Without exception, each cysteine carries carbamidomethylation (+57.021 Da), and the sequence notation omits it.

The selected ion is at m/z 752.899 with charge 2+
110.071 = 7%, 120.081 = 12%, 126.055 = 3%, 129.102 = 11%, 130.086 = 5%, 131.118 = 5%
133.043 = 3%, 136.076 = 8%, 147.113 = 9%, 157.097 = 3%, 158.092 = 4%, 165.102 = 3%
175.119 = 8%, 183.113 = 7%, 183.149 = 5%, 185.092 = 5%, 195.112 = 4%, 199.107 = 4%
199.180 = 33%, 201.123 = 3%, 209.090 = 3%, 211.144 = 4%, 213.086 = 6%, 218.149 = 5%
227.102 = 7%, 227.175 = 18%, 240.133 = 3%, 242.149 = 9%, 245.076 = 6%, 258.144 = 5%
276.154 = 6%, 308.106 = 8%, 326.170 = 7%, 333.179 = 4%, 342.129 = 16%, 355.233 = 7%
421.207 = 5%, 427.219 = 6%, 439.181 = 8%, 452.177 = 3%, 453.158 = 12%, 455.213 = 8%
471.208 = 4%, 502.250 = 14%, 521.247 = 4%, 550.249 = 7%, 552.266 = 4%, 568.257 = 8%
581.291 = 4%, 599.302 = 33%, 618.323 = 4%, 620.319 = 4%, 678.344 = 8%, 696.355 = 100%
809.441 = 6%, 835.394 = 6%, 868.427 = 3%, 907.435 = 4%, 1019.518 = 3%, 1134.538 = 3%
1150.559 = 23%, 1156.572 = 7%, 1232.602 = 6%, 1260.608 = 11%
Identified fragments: y1 147.11 | y2 276.15 | y4 502.25 | y5 599.30 | y10 1150.56 | b2 227.18 | b3 355.23 | b6 696.36 | b7 809.44 | y1-H2O 129.10 | y1-NH3 130.09 | y2-H2O 258.14 | y5-H2O 581.29 | y8-NH3 907.44 | y11-H2O 1260.61 | b6-H2O 678.34 | a2 199.18 | internal IP-CO 183.15 | internal PP 195.11 | internal PE-CO 199.11 | internal PE-H2O 209.09 | internal IP 211.14 | internal PE 227.10 | internal LQ 242.15 | internal ED 245.08 | internal DIP 326.17 | internal PED 342.13 | internal PPPE 421.21 | internal PEDI 455.21 | internal PPPEE 550.25 | internal PEDIP 552.27
Assignment: LLQPEDIPPPEEK - 99%
Modified residues: none
Monoisotopic mass: 1503.7821 Da
Share of listed intensity explained: 68%
Bonds covered: 8 of 12
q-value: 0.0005
Precursor neutral mass: 1503.783 Da
Residues whose order the peaks leave open: P4-D6, P10-E11

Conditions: Organisms in this study: Spodoptera frugiperda and Trichoplusia ni. Conditions of this sample: strain: Sf21; material: cells; extract: tryptic peptides, high pH reversed-phase prefractionated; method: MaxQuant Andromeda peak list, HCD FTMS. Enzymatic digestion was performed using trypsin. Processing: isotope clusters collapsed and converted to charge 1; other peaks left as measured.